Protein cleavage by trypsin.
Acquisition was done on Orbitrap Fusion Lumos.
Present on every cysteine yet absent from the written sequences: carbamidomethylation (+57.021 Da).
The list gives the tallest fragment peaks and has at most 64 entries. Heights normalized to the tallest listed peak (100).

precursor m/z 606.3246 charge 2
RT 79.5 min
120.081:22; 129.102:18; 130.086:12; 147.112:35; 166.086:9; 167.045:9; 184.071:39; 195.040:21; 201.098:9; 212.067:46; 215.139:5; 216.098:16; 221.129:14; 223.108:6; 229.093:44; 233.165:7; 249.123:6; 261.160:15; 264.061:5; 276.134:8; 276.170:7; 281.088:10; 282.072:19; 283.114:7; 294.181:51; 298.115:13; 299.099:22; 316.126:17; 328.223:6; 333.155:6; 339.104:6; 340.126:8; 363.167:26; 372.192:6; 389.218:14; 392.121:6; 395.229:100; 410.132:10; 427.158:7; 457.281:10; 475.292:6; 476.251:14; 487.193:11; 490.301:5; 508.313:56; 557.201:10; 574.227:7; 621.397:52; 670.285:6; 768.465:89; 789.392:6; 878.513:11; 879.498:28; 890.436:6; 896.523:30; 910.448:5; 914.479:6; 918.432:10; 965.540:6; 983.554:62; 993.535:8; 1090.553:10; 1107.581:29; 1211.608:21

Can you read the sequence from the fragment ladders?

The precursor m/z of 606.3246 at charge 2+ translates to a neutral mass of 1210.635 Da.

y-ion ladder, read starting at the C-terminus, from H2O plus a proton (19.018):
y1 147.112: +128.094 = K
y2 294.181: +147.069 = F
y3 395.229: +101.048 = T
y4 508.313: +113.084 = L/I
y5 621.397: +113.084 = L/I
y6 768.465: +147.068 = F
y7 896.523: +128.058 = Q
y8 983.554: +87.031 = S
Remaining mass between the last y ion and MH+: 228.09 = perhaps M + P, or N + N (order unknown)

b series, read from the N-terminus, starting from a proton (1.007):
b2 229.093: +228.086 = perhaps M + P, or N + N (order unknown)
b3 316.126: +87.033 = S

The steps fix {228.086}SQFLLTFK, where a mass stands for residues that they leave open. L stands for leucine or isoleucine, which have the same mass.

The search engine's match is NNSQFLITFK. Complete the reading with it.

Gap 228.086 -> NN (228.086)
Whole peptide: calculated 1210.635 Da, measured 1210.635.

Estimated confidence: high, 99%
Matched peaks: y3 at 395.23, y6 at 768.47, y8 at 983.55, y4 at 508.31, y5 at 621.40, y2 at 294.18, b2-NH3 at 212.07, b2 at 229.09, y1 at 147.11, y7 at 896.52, y7-NH3 at 879.50, internal SQF at 363.17, b3-NH3 at 299.10, immonium F at 120.08, y1-H2O at 129.10, b3 at 316.13, internal SQ at 216.10, internal FL at 261.16, internal TF-CO at 221.13, internal QFL at 389.22, internal SQFL at 476.25, b3-H2O at 298.12, y1-NH3 at 130.09, y7-H2O at 878.51, a2 at 201.10, internal QF at 276.13, b4-NH3 at 427.16, b5-NH3 at 574.23, internal FL-CO at 233.17, y2-H2O at 276.17, internal TF at 249.12, y8-H2O at 965.54, internal FLIT at 475.29, internal LIT at 328.22, internal IT at 215.14, y4-H2O at 490.30